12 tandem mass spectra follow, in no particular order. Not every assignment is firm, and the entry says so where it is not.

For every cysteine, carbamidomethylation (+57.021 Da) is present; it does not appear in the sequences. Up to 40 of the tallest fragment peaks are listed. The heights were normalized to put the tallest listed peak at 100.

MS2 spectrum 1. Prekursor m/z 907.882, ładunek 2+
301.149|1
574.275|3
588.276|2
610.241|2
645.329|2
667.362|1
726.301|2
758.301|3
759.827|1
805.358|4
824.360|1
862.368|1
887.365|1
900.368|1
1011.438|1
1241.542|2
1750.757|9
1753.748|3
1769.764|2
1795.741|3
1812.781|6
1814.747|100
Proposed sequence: DALKCCFFYCQM(ox)R
Reliability: 90%
Also possible: none close
Monoisotopic mass: 1813.7408 Da
Cleavages seen: 3 of 12
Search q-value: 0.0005
Measured neutral mass: 1813.749 Da
What each peak is: y4 (610.241); y10++ (758.301); b5 (588.276); y10-CH4SO++ (726.301); parent (1814.747)

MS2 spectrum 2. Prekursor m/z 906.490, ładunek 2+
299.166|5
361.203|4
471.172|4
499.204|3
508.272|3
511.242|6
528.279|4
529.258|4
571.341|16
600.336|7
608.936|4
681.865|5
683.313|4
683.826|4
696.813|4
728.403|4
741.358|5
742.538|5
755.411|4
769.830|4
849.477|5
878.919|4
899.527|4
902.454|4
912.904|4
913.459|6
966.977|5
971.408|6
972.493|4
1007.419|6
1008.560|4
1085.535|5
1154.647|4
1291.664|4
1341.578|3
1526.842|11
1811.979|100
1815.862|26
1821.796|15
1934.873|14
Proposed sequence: DGLKDVVDALQSPLVDK
Reliability: 90%
Also possible: none close
Monoisotopic mass: 1810.9676 Da
Cleavages seen: 5 of 16
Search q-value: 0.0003
Measured neutral mass: 1810.965 Da
What each peak is: y3 (361.203); y5 (571.341); y8 (899.527); y14 (1526.842); b5 (529.258); b9 (913.459); y14-NH3++ (755.411); b5-H2O (511.242)

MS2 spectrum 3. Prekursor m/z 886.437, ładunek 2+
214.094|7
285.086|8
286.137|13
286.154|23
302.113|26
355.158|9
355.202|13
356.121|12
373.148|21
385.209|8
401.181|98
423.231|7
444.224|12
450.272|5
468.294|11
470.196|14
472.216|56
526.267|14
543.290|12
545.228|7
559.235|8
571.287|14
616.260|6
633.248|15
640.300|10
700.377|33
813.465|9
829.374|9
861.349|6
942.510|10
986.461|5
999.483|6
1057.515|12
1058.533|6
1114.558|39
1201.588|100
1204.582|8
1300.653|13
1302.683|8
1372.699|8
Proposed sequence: VWDAVSGDELMTLAHK
Reliability: 99%
Also possible: none close
Monoisotopic mass: 1770.8611 Da
Cleavages seen: 11 of 15
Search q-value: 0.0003
Measured neutral mass: 1770.859 Da
What each peak is: y3 (355.202); y4 (468.294); y6 (700.377); y7 (813.465); y8 (942.510); y9 (1057.515); y10 (1114.558); y11 (1201.588); y12 (1300.653); b2 (286.154); b3 (401.181); b4 (472.216); b5 (571.287); b6-H2O (640.300); a4 (444.224); a5 (543.290); DAV internal (286.137); WD internal (302.113); WDA internal (373.148); TLAH internal (423.231)

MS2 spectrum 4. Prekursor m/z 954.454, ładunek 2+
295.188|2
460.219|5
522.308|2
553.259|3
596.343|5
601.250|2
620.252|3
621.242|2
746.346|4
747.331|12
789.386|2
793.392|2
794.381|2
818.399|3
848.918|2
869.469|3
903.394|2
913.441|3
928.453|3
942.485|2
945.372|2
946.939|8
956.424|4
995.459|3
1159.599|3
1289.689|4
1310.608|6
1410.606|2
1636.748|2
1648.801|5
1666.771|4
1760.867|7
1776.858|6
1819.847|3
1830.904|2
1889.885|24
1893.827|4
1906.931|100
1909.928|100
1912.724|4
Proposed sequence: QLAEGASQQAMNAQEGFK
Reliability: 60%
Also possible: none close
Measured neutral mass: 1906.893 Da
What each peak is: y7 (793.392); y9 (995.459); y16 (1666.771); b9 (913.441); b6-NH3 (553.259)

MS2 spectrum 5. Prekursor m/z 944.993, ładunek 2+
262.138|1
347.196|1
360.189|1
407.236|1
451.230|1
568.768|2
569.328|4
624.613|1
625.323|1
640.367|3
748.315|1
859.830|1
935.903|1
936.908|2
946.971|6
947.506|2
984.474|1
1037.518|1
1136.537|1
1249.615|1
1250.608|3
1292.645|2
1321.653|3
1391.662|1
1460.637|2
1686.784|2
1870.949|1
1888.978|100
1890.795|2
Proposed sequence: EGFREEIQFIAPIPDK
Reliability: 90%
Also possible: none close
Monoisotopic mass: 1887.9731 Da
Cleavages seen: 5 of 15
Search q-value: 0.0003
Measured neutral mass: 1887.971 Da
What each peak is: y2 (262.138); y5 (569.328); y6 (640.367); b6 (748.315); b9 (1136.537); b9++ (568.768); b10 (1249.615); b10++ (625.323); parent (1888.978)

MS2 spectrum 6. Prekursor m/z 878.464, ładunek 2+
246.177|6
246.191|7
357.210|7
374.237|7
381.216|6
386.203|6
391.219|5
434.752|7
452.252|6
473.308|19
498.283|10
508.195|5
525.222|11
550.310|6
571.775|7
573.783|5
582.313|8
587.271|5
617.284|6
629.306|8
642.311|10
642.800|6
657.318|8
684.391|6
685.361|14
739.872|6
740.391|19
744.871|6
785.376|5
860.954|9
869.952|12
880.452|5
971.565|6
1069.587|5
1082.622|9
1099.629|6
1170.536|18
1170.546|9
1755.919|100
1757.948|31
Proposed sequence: FLQHMQQEQIVQVK
Reliability: 90%
Also possible: none close
Monoisotopic mass: 1754.9138 Da
Cleavages seen: 6 of 13
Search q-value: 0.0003
Measured neutral mass: 1754.913 Da
What each peak is: y2 (246.177); y3 (374.237); y4 (473.308); y8 (971.565); y9 (1099.629); y9++ (550.310); b5 (657.318); b6 (785.376); b9 (1170.536); b10++ (642.311); y3-NH3 (357.210); y12-NH3++ (739.872); parent-NH3++ (869.952); parent (1755.919); QHMQ internal (525.222)

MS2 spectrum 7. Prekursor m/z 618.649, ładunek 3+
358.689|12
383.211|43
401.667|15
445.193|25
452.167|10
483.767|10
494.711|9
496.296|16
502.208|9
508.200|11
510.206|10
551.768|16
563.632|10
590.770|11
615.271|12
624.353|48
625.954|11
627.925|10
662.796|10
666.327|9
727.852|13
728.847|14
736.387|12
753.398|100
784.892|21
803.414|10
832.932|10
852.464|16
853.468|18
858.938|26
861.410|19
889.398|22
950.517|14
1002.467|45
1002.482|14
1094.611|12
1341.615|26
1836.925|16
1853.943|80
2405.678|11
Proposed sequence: HLEHGWELVEQLAHR
Reliability: 99%
Also possible: none close
Monoisotopic mass: 1852.9333 Da
Cleavages seen: 8 of 14
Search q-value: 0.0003
Measured neutral mass: 1852.925 Da
What each peak is: y3 (383.211); y4 (496.296); y5 (624.353); y6 (753.398); y7 (852.464); y9 (1094.611); y14++ (858.938); b7 (889.398); b7++ (445.193); b8 (1002.482); y6-NH3 (736.387); b11-NH3 (1341.615); b12-NH3++ (727.852); parent (1853.943); EHGW internal (510.206)

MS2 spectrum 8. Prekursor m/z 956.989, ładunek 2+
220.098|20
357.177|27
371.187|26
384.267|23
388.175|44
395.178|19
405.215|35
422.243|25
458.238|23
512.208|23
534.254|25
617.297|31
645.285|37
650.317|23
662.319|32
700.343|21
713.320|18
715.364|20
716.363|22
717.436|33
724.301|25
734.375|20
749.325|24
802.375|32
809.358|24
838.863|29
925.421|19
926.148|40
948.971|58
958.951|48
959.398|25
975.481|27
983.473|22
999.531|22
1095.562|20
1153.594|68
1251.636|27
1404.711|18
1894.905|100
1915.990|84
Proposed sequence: QYLQEVGYTDTILDVR
Reliability: 60%
Also possible: none close
Measured neutral mass: 1911.963 Da
What each peak is: y9 (1095.562); y11 (1251.636); b3 (405.215); b5 (662.319); y8-NH3++ (458.238); b5-NH3 (645.285)

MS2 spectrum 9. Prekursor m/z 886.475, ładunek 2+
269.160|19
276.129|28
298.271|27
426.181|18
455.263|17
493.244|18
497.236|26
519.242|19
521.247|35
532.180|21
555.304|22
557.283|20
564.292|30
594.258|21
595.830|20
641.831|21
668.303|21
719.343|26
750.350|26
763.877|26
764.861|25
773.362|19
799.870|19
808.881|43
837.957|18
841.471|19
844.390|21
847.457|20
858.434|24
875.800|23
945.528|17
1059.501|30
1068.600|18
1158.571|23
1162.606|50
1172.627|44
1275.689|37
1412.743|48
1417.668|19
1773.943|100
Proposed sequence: VPYHLVDTIAVSGCLK
Reliability: 90%
Also possible: none close
Monoisotopic mass: 1770.9338 Da
Cleavages seen: 6 of 15
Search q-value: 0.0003
Measured neutral mass: 1770.935 Da
What each peak is: y5 (564.292); y8 (847.457); y11 (1162.606); y12 (1275.689); y13 (1412.743); b10++ (555.304); b11-H2O++ (595.830)

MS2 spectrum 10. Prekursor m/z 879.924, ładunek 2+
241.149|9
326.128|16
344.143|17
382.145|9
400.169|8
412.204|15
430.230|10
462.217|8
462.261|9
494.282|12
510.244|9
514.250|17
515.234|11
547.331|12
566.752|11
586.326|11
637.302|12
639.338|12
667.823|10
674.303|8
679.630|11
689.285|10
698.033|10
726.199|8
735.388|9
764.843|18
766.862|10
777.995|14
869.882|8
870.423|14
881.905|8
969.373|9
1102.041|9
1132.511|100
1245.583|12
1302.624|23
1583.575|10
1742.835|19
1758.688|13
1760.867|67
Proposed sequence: EVDIGLPQTQESDEAK
Reliability: 90%
Also possible: none close
Monoisotopic mass: 1757.8319 Da
Cleavages seen: 5 of 15
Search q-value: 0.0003
Measured neutral mass: 1757.833 Da
What each peak is: y4 (462.217); y10 (1132.511); y10++ (566.752); y11 (1245.583); y12 (1302.624); b3 (344.143); b5 (514.250); b3-H2O (326.128)

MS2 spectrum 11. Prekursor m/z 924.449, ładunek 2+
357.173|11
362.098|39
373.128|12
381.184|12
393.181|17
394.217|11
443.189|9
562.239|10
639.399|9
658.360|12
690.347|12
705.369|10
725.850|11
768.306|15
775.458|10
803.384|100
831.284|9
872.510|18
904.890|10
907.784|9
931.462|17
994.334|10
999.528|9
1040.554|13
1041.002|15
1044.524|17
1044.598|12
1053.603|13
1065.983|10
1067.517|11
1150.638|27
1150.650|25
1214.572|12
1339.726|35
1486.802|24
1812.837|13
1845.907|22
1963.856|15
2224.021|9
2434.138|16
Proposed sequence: DMDFPVVLQPTNTNEK
Reliability: 90%
Also possible: none close
Monoisotopic mass: 1846.8771 Da
Cleavages seen: 5 of 15
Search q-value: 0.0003
Measured neutral mass: 1846.883 Da
What each peak is: y7 (803.384); y8 (931.462); y9 (1044.524); y12 (1339.726); y13 (1486.802); b3 (362.098)

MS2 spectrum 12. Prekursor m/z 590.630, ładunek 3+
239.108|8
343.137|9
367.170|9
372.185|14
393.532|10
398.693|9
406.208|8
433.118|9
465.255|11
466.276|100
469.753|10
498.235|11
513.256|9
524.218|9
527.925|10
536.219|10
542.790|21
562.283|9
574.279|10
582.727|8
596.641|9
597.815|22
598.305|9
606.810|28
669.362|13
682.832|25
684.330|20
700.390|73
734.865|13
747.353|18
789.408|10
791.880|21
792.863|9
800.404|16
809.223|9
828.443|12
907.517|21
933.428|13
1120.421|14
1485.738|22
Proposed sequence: GLNSWQQQQPHPPPR
Reliability: 99%
Also possible: none close
Monoisotopic mass: 1768.8757 Da
Cleavages seen: 8 of 14
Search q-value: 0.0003
Measured neutral mass: 1768.868 Da
What each peak is: y4 (466.276); y6 (700.390); y7 (828.443); y9++ (542.790); y10++ (606.810); y12 (1485.738); y13++ (800.404); b4 (372.185); y7-NH3++ (406.208); y10-NH3++ (598.305); y12-NH3++ (734.865); y13-NH3++ (791.880)

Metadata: This sample is of Mus musculus origin. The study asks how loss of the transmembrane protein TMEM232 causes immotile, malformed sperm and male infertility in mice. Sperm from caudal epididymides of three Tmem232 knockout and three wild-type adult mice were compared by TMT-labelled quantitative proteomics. Proteins were digested with trypsin. The instrument in this experiment was timsTOF Pro. Where isotope peaks gave a fragment's charge, it was converted to its singly charged m/z.